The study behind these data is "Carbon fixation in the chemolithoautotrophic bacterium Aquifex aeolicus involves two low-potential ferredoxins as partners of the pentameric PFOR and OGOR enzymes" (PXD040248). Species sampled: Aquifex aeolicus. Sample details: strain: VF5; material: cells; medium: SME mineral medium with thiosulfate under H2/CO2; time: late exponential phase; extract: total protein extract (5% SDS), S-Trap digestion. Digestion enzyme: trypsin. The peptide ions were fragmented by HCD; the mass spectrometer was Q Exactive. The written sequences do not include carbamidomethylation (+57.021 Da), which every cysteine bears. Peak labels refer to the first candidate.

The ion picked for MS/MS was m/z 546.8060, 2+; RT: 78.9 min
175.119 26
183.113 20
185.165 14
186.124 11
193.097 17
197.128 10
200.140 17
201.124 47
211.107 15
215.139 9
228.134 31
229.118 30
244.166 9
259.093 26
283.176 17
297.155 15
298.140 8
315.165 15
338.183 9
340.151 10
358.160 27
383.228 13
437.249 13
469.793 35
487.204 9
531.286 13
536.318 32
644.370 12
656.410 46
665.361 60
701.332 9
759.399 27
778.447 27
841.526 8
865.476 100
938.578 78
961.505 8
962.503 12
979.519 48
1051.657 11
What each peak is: [(175.119, "y1 +R"), (338.183, "y2 +Y"), (437.249, "y3 +V"), (536.318, "y4 +V"), (665.361, "y5 +E"), (778.447, "y6 +L"), (865.476, "y7 +S"), (979.519, "y8 +N"), (228.134, "b2 +IN"), (315.165, "b3 +S"), (961.505, "y8-18"), (211.107, "b2-17"), (297.155, "b3-18"), (298.140, "b3-17"), (200.140, "a2"), (183.113, "internal SL-18"), (201.124, "internal SL")]
Candidates: {"INSLEVVYR": "99%"}
Modifications: none
Elemental formula: C49H81N13O15
Calculated mass: 1091.5975 Da
Intensity explained: 52%
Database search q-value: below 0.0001
Protein match: Uncharacterized protein aq_1923 (aq_1923, O67752)
Position in protein: 189-197
Protein's organism: Aquifex aeolicus
Probably mixed in: VEEEVIPGKPVLTAR/3 at m/z 546.31, with b2 229.118, b3 358.160, b4 487.204, y6 656.410, y8 841.526, y9 938.578, y10 1051.657